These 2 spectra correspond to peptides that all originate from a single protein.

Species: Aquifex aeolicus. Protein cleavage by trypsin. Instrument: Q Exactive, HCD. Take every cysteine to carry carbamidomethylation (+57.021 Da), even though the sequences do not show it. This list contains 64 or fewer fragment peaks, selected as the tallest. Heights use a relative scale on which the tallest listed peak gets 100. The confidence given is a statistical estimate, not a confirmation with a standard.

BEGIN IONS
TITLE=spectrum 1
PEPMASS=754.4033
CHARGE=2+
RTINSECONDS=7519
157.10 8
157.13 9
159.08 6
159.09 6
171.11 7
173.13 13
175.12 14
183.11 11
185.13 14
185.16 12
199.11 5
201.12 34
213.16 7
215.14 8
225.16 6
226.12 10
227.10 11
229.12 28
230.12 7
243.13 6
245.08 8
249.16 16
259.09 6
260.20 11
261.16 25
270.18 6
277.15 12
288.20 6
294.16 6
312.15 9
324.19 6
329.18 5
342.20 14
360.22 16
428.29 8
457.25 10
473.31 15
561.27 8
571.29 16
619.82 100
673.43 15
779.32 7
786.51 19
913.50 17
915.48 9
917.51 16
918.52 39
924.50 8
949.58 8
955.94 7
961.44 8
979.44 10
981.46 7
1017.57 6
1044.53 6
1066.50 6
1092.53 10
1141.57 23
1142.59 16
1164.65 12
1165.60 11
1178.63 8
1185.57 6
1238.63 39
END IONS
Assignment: LSEDNYLTVLVNK [99%]
Peak annotations: y2 (261.16) | y3 (360.22) | y4 (473.31) | y6 (673.43) | y7 (786.51) | y8 (949.58) | b2 (201.12) | b2-H2O (183.11) | b3-H2O (312.15) | a2 (173.13)
Probably mixed in: GVIPPEYYETVLK (2+), giving b2 (157.10) | y2 (260.20) | b3 (270.18) | y7 (915.48) | y8 (1044.53) | y10 (1238.63)

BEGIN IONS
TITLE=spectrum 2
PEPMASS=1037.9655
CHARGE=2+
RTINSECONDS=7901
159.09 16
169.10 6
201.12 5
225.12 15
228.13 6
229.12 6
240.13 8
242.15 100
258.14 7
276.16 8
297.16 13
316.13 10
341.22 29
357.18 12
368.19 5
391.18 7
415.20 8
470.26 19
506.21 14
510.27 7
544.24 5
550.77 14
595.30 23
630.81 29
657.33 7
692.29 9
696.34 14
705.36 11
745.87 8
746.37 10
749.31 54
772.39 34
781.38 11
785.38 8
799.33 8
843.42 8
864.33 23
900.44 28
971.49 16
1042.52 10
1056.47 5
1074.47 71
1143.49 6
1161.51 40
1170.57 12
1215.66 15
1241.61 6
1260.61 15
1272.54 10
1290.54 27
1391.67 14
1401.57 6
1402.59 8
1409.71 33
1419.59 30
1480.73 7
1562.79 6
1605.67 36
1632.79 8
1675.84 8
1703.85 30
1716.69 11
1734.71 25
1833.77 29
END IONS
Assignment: IQVEWEESPIDGWDDEK [99%]
Peak annotations: y2 (276.16) | y3 (391.18) | y4 (506.21) | y5 (692.29) | y6 (749.31) | y7 (864.33) | y9 (1074.47) | y10 (1161.51) | y11 (1290.54) | y12 (1419.59) | y13 (1605.67) | y14 (1734.71) | y15 (1833.77) | b2 (242.15) | b3 (341.22) | b4 (470.26) | b6 (785.38) | y2-H2O (258.14) | y9-H2O (1056.47) | y10-H2O (1143.49) | y11-H2O (1272.54) | y12-H2O (1401.57) | y14-H2O (1716.69) | b2-NH3 (225.12) | internal VE-CO (201.12) | internal QV (228.13) | internal VE (229.12) | internal EW (316.13) | internal QVE (357.18) | internal VEW (415.20) | internal VEWE (544.24) | imm(W) (159.09)

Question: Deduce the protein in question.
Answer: Aldehyde dehydrogenase (aldH2, O66595).

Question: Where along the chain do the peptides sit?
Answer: LSEDNYLTVLVNK (68-80), IQVEWEESPIDGWDDEK (289-305).

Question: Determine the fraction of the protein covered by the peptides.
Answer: 30 out of 720 residues (4%).